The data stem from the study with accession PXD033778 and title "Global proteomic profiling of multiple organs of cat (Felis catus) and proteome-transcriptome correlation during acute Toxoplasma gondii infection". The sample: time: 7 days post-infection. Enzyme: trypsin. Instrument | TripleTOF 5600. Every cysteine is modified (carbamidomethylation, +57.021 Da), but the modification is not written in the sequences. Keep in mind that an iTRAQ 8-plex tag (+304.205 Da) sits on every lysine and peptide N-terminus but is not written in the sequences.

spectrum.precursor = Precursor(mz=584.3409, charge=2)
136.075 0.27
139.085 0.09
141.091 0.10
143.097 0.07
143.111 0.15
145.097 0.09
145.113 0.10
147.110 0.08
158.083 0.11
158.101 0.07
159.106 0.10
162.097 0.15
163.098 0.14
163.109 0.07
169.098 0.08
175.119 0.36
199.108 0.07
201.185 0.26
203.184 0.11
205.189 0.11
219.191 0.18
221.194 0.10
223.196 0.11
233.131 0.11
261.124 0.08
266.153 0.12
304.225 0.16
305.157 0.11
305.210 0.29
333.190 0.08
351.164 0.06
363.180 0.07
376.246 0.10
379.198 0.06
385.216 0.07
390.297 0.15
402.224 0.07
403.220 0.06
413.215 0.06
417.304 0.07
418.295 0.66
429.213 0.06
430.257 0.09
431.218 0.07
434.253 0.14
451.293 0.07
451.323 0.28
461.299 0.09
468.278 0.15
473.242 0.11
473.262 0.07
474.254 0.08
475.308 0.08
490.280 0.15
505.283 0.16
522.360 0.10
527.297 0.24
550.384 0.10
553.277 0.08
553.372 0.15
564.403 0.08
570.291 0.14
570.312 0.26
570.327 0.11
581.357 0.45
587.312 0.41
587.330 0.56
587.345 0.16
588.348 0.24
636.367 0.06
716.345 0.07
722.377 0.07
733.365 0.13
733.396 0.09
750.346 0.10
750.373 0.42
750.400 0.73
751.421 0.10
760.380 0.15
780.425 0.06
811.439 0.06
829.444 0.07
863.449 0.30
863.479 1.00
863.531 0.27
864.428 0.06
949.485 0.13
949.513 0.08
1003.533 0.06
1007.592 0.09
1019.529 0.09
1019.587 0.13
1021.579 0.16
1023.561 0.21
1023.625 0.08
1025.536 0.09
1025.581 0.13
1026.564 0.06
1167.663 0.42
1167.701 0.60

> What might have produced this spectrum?
IYPPAFR
Probability: 85%

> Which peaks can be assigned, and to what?
Y immonium = 136.08, y1 = 175.12, y2-17 = 305.16, cleaved tag = 305.21, a1 = 390.30, b1 = 418.30, internal-YPPA = 429.21, y4-17 = 473.24, y4 = 490.28, a2 = 553.37, y5-17 = 570.31, b2 = 581.36, y5 = 587.33, y6-17 = 733.37, y6 = 750.40

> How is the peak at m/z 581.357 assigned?
The peak at m/z 581.357 comes from b2, that is, the first 2 residues (IY), charge 1+.

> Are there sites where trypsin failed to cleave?
There are none.

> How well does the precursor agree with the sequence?
By calculation the m/z is 584.3450, which means an error of -7.0 ppm.

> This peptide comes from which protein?
Thromboxane-A synthase (TBXAS1, A0ABI7ZED7), residues 403 to 409.